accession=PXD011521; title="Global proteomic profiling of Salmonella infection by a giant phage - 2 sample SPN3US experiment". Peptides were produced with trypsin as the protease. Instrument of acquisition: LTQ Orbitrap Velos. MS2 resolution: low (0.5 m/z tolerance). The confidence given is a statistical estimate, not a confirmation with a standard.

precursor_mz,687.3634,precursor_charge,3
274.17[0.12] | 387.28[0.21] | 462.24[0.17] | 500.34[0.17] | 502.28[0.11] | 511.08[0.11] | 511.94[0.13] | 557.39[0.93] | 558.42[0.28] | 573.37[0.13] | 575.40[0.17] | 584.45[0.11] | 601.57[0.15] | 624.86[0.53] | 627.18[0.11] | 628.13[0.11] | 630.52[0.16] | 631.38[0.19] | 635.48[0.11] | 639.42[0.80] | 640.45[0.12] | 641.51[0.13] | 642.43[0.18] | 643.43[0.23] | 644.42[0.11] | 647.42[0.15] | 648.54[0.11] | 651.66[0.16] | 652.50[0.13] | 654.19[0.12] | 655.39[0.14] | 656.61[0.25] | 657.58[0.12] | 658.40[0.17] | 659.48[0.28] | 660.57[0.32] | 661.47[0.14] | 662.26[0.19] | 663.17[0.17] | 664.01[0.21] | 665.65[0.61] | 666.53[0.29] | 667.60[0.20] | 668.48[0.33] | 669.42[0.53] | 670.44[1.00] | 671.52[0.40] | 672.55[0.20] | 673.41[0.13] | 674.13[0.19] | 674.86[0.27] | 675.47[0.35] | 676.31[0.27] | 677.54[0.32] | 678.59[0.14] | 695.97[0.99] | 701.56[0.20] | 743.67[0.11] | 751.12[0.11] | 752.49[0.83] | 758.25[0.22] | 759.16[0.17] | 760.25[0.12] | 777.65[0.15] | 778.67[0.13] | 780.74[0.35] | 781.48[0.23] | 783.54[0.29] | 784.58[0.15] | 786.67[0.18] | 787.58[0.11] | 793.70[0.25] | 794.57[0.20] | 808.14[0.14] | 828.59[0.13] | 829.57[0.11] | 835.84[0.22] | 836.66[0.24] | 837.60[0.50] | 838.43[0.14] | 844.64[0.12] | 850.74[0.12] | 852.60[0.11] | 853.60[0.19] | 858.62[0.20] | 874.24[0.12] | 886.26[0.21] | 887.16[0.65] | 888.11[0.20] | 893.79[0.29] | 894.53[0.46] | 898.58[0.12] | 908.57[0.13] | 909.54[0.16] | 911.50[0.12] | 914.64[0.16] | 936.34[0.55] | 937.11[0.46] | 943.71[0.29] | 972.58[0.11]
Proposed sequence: AAVLM(ox)EDQM(ox)QQLIGLLVR
Confidence in the match: fairly high
Calculated monoisotopic mass: 2059.0806 Da
Precursor mass error: -5.9 ppm
Intensity explained: 33%
Bonds covered: 11 of 17
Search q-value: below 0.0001
Neutral mass: 2059.068 Da
Residues the ladder does not order: A1-L4, D7-Q10
Fragment ions: 274.17 y2+, 387.28 y3+, 500.34 y4+, 557.39 y5+, 670.44 y6+, 783.54 y7+, 911.50 y8+, 853.60 y14++, 502.28 b5+, 631.38 b6+, 575.40 b10++, 639.42 b11++, 695.97 b12++, 752.49 b13++, 780.74 b14++, 837.60 b15++, 943.71 b17++, 558.42 y5+ iso1, 671.52 y6+ iso1, 784.58 y7+ iso1